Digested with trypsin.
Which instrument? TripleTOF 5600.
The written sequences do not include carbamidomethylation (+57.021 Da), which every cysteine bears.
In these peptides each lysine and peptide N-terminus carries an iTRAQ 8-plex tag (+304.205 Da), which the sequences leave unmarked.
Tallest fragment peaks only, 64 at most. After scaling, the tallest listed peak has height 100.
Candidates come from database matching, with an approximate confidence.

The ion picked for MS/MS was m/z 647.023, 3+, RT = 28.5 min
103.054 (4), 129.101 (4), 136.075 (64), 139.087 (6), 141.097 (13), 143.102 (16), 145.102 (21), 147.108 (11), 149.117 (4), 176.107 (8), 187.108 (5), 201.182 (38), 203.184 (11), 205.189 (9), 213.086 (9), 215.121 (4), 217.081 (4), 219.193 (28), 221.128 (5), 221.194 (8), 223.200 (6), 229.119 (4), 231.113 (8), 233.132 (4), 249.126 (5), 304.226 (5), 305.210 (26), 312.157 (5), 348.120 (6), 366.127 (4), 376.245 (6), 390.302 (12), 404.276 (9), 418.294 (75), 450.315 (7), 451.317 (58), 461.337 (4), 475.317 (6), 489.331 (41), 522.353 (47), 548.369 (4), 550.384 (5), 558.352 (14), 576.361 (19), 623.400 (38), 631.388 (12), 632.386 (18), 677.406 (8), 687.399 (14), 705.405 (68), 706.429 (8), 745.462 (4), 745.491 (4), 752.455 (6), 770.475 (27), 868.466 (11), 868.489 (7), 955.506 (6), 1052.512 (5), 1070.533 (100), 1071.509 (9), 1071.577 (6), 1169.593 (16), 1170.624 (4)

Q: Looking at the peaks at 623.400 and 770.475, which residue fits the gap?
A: The residue matching the gap of 147.075 is phenylalanine (F), residue mass 147.068.

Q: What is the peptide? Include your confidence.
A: IASEYSDVFTAK - 99%

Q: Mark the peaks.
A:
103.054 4 ?
129.101 4 ?
136.075 64 Y immonium
139.087 6 ?
141.097 13 ?
143.102 16 ?
145.102 21 ?
147.108 11 ?
149.117 4 ?
176.107 8 ?
187.108 5 ?
201.182 38 ?
203.184 11 ?
205.189 9 ?
213.086 9 ?
215.121 4 ?
217.081 4 SE internal
219.193 28 ?
221.128 5 ?
221.194 8 ?
223.200 6 ?
229.119 4 ?
231.113 8 ?
233.132 4 ?
249.126 5 ?
304.226 5 ?
305.210 26 tag ion
312.157 5 ?
348.120 6 YSD-H2O internal
366.127 4 YSD internal
376.245 6 ?
390.302 12 a1
404.276 9 ?
418.294 75 b1
450.315 7 ?
451.317 58 y1
461.337 4 a2
475.317 6 ?
489.331 41 b2
522.353 47 y2
548.369 4 a3
550.384 5 ?
558.352 14 b3-H2O
576.361 19 b3
623.400 38 y3
631.388 12 ?
632.386 18 ?
677.406 8 a4
687.399 14 b4-H2O
705.405 68 b4
706.429 8 ?
745.462 4 ?
745.491 4 ?
752.455 6 y4-H2O
770.475 27 y4
868.466 11 b5
868.489 7 ?
955.506 6 b6
1052.512 5 b7-H2O
1070.533 100 b7
1071.509 9 ?
1071.577 6 ?
1169.593 16 b8
1170.624 4 ?

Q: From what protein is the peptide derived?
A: Cytosol aminopeptidase domain-containing protein (Ahy_A01g001368, A0A445EN18), residues 283 to 294; number of other genes with the same peptide: 1.

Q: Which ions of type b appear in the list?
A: b1, b2, b3, b4, b5, b6, b7 and b8.

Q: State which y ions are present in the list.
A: y1, y2, y3 and y4.